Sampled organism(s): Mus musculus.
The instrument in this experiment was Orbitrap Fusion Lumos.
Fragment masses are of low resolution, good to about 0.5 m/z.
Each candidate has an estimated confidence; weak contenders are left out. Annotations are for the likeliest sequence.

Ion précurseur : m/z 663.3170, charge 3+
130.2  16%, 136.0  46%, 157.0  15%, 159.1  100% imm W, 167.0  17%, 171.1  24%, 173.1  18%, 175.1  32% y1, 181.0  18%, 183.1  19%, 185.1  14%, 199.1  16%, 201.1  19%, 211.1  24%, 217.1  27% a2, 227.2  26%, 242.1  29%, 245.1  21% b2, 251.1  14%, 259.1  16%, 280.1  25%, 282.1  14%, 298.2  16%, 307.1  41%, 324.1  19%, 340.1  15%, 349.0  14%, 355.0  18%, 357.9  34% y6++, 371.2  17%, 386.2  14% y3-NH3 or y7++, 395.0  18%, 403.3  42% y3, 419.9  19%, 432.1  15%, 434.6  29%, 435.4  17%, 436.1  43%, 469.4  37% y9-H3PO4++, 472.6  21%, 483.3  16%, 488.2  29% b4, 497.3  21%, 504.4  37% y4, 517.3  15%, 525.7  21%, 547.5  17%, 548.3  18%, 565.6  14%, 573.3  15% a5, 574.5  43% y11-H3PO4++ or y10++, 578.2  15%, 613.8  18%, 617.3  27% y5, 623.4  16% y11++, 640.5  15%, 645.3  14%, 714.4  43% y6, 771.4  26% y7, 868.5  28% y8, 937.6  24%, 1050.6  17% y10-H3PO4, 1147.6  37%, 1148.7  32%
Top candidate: DEWGLAAPIS[Phospho]PGPLTPMR
Confidence: almost certain, 99%
Modifications: phosphorylation on S10
Mass error: +0.9 ppm
Bond coverage: 10 of 17